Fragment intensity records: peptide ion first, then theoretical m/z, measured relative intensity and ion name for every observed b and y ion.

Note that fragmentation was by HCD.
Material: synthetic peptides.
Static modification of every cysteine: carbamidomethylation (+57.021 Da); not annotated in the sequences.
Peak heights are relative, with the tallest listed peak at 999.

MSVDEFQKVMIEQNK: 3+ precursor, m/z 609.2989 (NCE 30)
    peak 1264.672 / 30 y10
    peak 1117.603 / 70 y9
    peak 1064.508 / 40 b9
    peak 989.545 / 170 y8
    peak 861.450 / 290 y7
    peak 847.925 / 999 y14^2
    peak 804.409 / 529 y13^2
    peak 762.381 / 370 y6
    peak 754.874 / 559 y12^2
    peak 697.361 / 200 y11^2
    peak 632.840 / 160 y10^2
    peak 631.341 / 180 y5
    peak 518.257 / 250 y4
    peak 495.276 / 30 y8^2
    peak 433.175 / 20 b4
    peak 389.214 / 100 y3
    peak 261.156 / 200 y2
    peak 219.080 / 300 b2
    peak 147.113 / 90 y1

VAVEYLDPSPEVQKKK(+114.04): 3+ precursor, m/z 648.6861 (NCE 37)
    peak 1382.764 / 50 y11
    peak 1269.680 / 180 y10
    peak 1154.653 / 689 y9
    peak 1057.600 / 180 y8
    peak 970.568 / 689 y7
    peak 873.515 / 130 y6
    peak 773.417 / 60 y12^2
    peak 744.473 / 200 y5
    peak 691.886 / 50 y11^2
    peak 645.404 / 150 y4
    peak 635.344 / 180 y10^2
    peak 577.830 / 819 y9^2
    peak 529.304 / 280 y8^2
    peak 517.346 / 270 y3
    peak 485.788 / 919 y7^2
    peak 437.261 / 30 y6^2
    peak 399.224 / 50 b4
    peak 389.251 / 280 y2
    peak 372.740 / 40 y5^2
    peak 270.181 / 160 b3
    peak 261.156 / 20 y1
    peak 171.113 / 999 b2

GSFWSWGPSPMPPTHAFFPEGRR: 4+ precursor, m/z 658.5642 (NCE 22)
    peak 1220.519 / 40 b11
    peak 940.965 / 160 y17^2
    peak 912.454 / 90 y16^2
    peak 863.928 / 120 y15^2
    peak 829.732 / 30 y21^3
    peak 820.412 / 619 y14^2
    peak 808.341 / 100 b7
    peak 780.709 / 270 y20^3
    peak 771.885 / 50 y13^2
    peak 751.320 / 140 b6
    peak 718.683 / 639 y19^3
    peak 706.365 / 619 y12^2
    peak 689.672 / 599 y18^3
    peak 657.839 / 160 y11^2
    peak 627.646 / 999 y17^3
    peak 609.312 / 490 y10^2
    peak 608.638 / 789 y16^3
    peak 576.288 / 60 y15^3
    peak 565.241 / 180 b5
    peak 547.277 / 440 y14^3
    peak 478.208 / 180 b4
    peak 471.246 / 330 y12^3
    peak 307.672 / 30 y5^2
    peak 292.129 / 70 b3

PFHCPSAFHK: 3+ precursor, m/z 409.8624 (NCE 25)
    peak 944.408 / 300 b8
    peak 846.393 / 340 y7
    peak 797.340 / 160 b7
    peak 686.362 / 999 y6
    peak 589.309 / 509 y5
    peak 565.764 / 729 y9^2
    peak 542.218 / 470 b4
    peak 502.277 / 480 y4
    peak 492.229 / 549 y8^2
    peak 431.240 / 270 y3
    peak 423.700 / 290 y7^2
    peak 382.187 / 729 b3
    peak 363.655 / 290 b6^2
    peak 343.685 / 559 y6^2
    peak 284.172 / 350 y2
    peak 271.613 / 529 b4^2
    peak 245.128 / 60 b2
    peak 191.597 / 110 b3^2
    peak 147.113 / 529 y1